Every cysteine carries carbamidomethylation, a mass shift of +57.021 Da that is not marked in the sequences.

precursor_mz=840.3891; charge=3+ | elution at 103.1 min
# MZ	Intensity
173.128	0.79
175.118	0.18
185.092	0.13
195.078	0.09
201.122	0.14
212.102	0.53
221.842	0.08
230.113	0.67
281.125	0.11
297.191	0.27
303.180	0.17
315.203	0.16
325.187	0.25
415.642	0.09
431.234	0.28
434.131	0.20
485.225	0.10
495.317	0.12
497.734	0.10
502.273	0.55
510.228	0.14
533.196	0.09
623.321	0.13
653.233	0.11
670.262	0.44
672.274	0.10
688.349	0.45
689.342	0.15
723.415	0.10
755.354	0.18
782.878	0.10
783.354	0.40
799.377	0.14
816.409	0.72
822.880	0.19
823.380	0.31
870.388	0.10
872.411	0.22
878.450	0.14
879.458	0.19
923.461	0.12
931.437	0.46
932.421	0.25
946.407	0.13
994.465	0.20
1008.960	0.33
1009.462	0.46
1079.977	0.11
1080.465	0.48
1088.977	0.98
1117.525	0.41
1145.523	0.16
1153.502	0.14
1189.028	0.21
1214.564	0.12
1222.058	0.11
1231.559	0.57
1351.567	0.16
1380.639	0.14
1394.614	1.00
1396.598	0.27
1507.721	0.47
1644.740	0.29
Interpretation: AASICGTDVHIYNWDQWAQQR
Chance of being right: 99%
Other contenders: none close
Modifications: only the fixed ones
Theoretical neutral mass: 2518.1448 Da
Error: +0.3 ppm
Explained intensity: 70%
Bond coverage: 17 of 20
Measured neutral mass: 2518.145 Da
Stretches of unproven order: G6-D8
Peak annotations: {"y10": 1394.614, "y17²⁺": 1088.977, "SI-CO internal": 173.128, "y6": 816.409, "b3": 230.113, "y9": 1231.559, "y4": 502.273, "b3-H2O": 212.102, "y17-NH3²⁺": 1080.465, "y11": 1507.721, "y7": 931.437, "b17²⁺": 1009.462, "y5": 688.349, "y8": 1117.525, "y16²⁺": 1008.960, "y12²⁺ M+1": 823.380, "y12": 1644.740, "y3": 431.234, "b4-H2O": 325.187, "y13²⁺": 872.411, "y19²⁺": 1189.028, "CGTD internal": 434.131, "y12²⁺": 822.880, "y1": 175.118, "y2": 303.180, "y18²⁺": 1145.523, "y6-NH3": 799.377, "SI internal": 201.122, "y17-H2O²⁺": 1079.977, "b10-H2O²⁺": 497.734, "b5-H2O": 485.225}

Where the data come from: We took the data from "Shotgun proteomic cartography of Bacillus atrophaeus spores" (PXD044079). In terms of species, the sample is from Bacillus atrophaeus ATCC 9372. The digestion used trypsin. Recorded on Q Exactive HF.